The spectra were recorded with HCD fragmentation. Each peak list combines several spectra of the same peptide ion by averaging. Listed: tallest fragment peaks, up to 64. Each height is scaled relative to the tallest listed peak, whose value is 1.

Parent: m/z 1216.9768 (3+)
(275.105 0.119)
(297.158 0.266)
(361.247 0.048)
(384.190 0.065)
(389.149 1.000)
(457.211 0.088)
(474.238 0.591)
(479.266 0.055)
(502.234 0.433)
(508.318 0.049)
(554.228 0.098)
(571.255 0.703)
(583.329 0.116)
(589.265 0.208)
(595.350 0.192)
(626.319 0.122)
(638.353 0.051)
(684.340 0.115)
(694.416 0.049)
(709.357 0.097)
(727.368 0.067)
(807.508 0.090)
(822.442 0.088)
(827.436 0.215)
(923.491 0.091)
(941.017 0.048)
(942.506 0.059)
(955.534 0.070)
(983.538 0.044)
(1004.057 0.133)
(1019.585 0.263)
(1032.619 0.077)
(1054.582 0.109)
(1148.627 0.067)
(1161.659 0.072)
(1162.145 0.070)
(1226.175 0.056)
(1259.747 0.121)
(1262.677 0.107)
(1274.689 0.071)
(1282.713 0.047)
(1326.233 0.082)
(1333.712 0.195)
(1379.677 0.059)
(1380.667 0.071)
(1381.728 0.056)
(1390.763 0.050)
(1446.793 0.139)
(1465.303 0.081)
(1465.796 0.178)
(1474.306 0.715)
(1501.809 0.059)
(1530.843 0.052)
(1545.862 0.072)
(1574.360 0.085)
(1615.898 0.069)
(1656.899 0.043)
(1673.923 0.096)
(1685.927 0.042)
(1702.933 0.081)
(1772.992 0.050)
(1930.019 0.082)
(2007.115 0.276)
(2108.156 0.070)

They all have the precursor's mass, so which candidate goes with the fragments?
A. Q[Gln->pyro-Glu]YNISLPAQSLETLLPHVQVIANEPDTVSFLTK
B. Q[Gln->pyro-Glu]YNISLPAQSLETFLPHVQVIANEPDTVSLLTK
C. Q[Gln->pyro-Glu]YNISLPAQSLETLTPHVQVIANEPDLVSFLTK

Answer: C
b and y ions matched to peaks: 17 for A, 12 for B and 29 for C.

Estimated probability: 99%
Ions assigned: y3+ = 361.247, y4+ = 508.318, y5+ = 595.350, y6+ = 694.416, y7+ = 807.508, y9+ = 1019.585, y10+ = 1148.627, y11+ = 1262.677, y12+ = 1333.712, y13+ = 1446.793, y14+ = 1545.862, y15+ = 1673.923, y16+ = 1772.992, y17++ = 955.534, y18+ = 2007.115, y18++ = 1004.057, y19+ = 2108.156, y19++ = 1054.582, y21++ = 1161.659, y22++ = 1226.175, y23++ = 1282.713, y24++ = 1326.233, y27++ = 1474.306, y28++ = 1530.843, y29++ = 1574.360, b2+ = 275.105, b3+ = 389.149, b4+ = 502.234, b5+ = 589.265, y15-NH3+ = 1656.899, y27-H2O++ = 1465.303, y27-NH3++ = 1465.796, b5-H2O+ = 571.255, b6-H2O+ = 684.340, a4+ = 474.238, int. PAQ = 297.158, int. PAQS = 384.190, int. PAQSLE = 626.319, y21++ isotope = 1162.145